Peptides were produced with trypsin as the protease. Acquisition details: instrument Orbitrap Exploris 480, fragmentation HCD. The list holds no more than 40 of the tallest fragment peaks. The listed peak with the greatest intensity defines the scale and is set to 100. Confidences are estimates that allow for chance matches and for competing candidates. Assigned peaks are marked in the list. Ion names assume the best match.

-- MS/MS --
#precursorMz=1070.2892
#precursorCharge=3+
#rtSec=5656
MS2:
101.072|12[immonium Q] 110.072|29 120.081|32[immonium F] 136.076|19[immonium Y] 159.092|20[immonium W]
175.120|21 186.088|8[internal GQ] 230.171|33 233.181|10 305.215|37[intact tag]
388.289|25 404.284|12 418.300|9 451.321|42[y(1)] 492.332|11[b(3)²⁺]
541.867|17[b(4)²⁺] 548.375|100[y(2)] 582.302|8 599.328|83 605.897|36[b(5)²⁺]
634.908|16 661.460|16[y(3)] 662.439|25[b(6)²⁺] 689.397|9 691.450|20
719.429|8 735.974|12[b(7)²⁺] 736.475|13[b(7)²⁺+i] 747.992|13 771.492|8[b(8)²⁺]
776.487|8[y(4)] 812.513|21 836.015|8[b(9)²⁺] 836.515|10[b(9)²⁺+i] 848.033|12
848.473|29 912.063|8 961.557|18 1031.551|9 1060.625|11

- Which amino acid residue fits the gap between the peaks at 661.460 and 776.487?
  The observed gap, 115.027, agrees with the residue mass of aspartate (D), 115.027.

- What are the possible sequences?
  (tmtpro)-K(tmtpro)FVVQLFAEEWGQYVDLPK(tmtpro), 99%

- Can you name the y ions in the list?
  y1, y2, y3 and y4.